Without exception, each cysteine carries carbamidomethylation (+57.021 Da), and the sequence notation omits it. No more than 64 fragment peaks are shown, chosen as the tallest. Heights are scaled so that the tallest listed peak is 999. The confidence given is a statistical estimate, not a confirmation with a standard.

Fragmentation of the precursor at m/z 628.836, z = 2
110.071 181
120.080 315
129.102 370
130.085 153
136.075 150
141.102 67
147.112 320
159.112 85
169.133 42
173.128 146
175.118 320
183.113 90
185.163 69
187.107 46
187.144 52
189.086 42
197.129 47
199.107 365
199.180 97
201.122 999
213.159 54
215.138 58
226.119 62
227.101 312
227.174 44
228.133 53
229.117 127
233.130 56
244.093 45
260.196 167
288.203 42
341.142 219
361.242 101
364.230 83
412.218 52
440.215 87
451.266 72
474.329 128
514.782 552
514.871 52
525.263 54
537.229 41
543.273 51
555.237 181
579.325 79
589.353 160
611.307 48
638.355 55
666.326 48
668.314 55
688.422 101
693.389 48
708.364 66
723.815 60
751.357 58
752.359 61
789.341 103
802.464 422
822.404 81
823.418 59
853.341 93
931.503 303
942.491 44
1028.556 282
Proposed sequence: DIPENVDITLK 99%
PTMs: none
Calculated monoisotopic mass: 1255.6660 Da
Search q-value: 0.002
From protein: Large ribosomal subunit protein uL6 (RPL9, P32969)
Position in protein: 11-21
Taxon: Homo sapiens
Observed mass: 1255.657 Da
Termini: one end was not made by the enzyme
Stretches of unproven order: D1-I2
What each peak is: 201.122 is a2+, 514.782 is y9++, 802.464 is y7+, 129.102 is y1-H2O+, 199.107 is internal-PE-CO, 147.112 is y1+, 227.101 is internal-PE, 931.503 is y8+, 1028.556 is y9+, 341.142 is internal-PEN, 555.237 is internal-PENVD, 260.196 is y2+, 589.353 is y5+, 130.085 is y1-NH3+, 474.329 is y4+, 229.117 is b2+, 361.242 is y3+, 688.422 is y6+, 440.215 is internal-PENV, 215.138 is internal-IT, 187.144 is internal-IT-CO, 197.129 is internal-IT-H2O, 244.093 is internal-EN

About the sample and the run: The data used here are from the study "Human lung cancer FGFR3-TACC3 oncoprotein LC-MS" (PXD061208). The sample originates from Homo sapiens. The sample: strain: A549; material: cell lysate immunoprecipitate; genotype: FGFR3 overexpression; extract: anti-FLAG immunoprecipitation. Protein cleavage by trypsin. Measured on Orbitrap Exploris 480 (HCD).